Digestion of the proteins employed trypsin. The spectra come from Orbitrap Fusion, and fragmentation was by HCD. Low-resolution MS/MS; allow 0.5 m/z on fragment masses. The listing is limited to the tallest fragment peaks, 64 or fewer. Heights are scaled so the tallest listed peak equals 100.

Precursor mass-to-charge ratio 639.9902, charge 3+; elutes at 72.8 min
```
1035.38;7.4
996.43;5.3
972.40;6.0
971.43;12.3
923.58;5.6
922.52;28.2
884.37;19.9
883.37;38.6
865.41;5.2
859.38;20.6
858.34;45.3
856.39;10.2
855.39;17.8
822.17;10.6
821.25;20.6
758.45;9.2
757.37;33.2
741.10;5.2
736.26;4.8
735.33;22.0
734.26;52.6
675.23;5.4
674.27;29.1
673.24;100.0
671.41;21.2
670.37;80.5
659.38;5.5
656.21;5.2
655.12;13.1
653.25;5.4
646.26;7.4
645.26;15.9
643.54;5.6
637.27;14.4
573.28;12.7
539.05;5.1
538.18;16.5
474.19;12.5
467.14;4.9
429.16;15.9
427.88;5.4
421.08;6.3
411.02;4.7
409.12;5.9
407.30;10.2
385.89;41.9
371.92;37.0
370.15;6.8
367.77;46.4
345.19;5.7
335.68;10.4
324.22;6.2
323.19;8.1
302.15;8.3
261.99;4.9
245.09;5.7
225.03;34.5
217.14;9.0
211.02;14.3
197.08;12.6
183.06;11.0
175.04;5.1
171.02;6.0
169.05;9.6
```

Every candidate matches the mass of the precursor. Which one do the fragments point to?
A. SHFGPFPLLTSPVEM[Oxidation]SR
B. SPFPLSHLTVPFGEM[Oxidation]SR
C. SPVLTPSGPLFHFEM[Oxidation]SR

Select A (SHFGPFPLLTSPVEM[Oxidation]SR). Count the b and y ions that match: 18 for A, 7 for B and 5 for C.

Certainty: almost certain, 99%
Ions assigned: 175.04 = y1 +R | 261.99 = y2 +S | 409.12 = y3 +M[Oxidation] | 538.18 = y4 +E | 637.27 = y5 +V | 734.26 = y6 +P | 367.77 = y6++ | 821.25 = y7 +S | 1035.38 = y9 +LT | 225.03 = b2 +SH | 429.16 = b4 +FG | 673.24 = b6 +PF | 385.89 = b7++ +P | 883.37 = b8 +L | 996.43 = b9 +L | 245.09 = y2-NH3 | 865.41 = b8-H2O | 197.08 = a2 | 645.26 = a6 | 539.05 = y4 13C | 674.27 = b6 13C | 735.33 = y6 13C | 822.17 = y7 13C | 884.37 = b8 13C